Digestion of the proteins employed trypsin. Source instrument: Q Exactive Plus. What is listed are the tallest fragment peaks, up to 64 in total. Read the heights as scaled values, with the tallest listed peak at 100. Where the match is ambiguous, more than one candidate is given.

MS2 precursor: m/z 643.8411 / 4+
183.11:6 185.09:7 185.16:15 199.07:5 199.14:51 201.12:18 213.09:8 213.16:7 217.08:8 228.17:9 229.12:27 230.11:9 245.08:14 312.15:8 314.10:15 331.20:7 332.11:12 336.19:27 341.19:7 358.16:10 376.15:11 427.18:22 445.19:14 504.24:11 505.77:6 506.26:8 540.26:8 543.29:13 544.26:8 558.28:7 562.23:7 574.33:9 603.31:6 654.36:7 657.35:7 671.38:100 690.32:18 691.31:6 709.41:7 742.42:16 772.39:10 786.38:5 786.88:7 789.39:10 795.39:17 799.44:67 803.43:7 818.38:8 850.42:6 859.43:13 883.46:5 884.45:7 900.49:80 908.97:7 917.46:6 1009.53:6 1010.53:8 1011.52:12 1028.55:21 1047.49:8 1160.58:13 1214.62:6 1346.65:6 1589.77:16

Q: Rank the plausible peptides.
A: VVLDESIVKPDYWQTGAPSRPSK
Chance of being right: 99%

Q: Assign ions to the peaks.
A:
m/z 671.38: y6
m/z 900.49: y9
m/z 799.44: y8
m/z 199.14: b2
m/z 229.12: int(LD)
m/z 336.19: y6^2+
m/z 1028.55: y10
m/z 201.12: int(SI)
m/z 795.39: y14^2+
m/z 742.42: y7
m/z 1589.77: y14
m/z 314.10: int(DES-18)
m/z 185.16: int(VL-28)
m/z 445.19: int(LDES)
m/z 245.08: int(DE)
m/z 859.43: y15^2+
m/z 1011.52: y10-17
m/z 332.11: int(DES)
m/z 376.15: int(PDY)
m/z 504.24: int(KPDY)
m/z 358.16: int(LDE)
m/z 228.17: int(VK)
m/z 574.33: y5
m/z 230.11: int(QT)
m/z 217.08: int(ES)
m/z 506.26: y10-17^2+
m/z 1010.53: y10-18
m/z 213.09: int(PD)
m/z 562.23: int(PDYW)
m/z 331.20: y3
m/z 213.16: int(VL)
m/z 908.97: y16^2+
m/z 654.36: y6-17
m/z 786.88: y14-18^2+ isotope
m/z 185.09: int(PS)
m/z 505.77: y10-18^2+
m/z 1214.62: y11
m/z 183.11: int(SI-18)
m/z 850.42: y15-18^2+
m/z 199.07: int(ES-18)
m/z 786.38: y14-18^2+
m/z 883.46: y9-17

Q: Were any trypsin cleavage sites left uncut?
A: The peptide contains none.

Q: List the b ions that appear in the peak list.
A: b2.

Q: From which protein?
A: Uncharacterized protein (PTTT1_LOCUS30059, A0A8J9S7S2), residues 46 to 68.